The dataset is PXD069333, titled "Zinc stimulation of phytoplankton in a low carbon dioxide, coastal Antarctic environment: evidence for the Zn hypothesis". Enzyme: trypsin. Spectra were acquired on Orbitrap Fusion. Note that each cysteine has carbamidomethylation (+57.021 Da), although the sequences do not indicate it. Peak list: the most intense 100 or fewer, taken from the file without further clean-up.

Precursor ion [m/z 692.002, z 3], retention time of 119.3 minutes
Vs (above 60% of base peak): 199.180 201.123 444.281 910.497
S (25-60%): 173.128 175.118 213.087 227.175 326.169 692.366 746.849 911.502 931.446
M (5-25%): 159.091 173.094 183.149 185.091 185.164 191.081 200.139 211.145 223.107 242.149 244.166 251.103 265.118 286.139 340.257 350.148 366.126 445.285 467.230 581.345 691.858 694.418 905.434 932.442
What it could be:
* DPLSYDGTDSISEIHPSIK (strong, 90%)
Modified residues: none
Monoisotopic mass: 2072.9902 Da
Matched intensity: 41%
Bond coverage: 6 of 18
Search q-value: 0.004
Neutral mass: 2072.984 Da
Stretches of unproven order: D1-P2, S4-I11, S12-E13, P16-K19
Ion assignments:
y4	444.28
y8	910.50
y17^2	931.45
y8 13C	911.50
b2	213.09
b3	326.17
a2	185.09
y4 13C	445.29
y6	694.42
y5	581.35
int. SYD	366.13